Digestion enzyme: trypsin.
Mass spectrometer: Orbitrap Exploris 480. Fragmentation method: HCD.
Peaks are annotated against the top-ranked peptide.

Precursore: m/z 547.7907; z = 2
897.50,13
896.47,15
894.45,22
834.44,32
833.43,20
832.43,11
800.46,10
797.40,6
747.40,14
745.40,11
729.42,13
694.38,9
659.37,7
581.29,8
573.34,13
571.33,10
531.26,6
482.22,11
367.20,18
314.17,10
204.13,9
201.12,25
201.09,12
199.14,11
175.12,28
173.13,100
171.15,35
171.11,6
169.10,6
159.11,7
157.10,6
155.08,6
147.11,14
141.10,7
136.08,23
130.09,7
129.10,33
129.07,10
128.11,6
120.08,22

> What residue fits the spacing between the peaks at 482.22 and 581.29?
The difference is 99.07, which corresponds to valine (V), residue mass 99.07.

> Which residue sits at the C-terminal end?
It is lysine (K).

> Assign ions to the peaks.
{"y1": 147.11, "y2": 204.13, "y3": 367.20, "y4": 482.22, "y5": 581.29, "y6": 694.38, "y8": 894.45, "b2": 201.12, "y1-H2O": 129.10, "y1-NH3": 130.09, "a2": 173.13, "int(AEL)": 314.17, "imm(Y)": 136.08}

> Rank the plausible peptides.
TVAELVDYGK (0.99)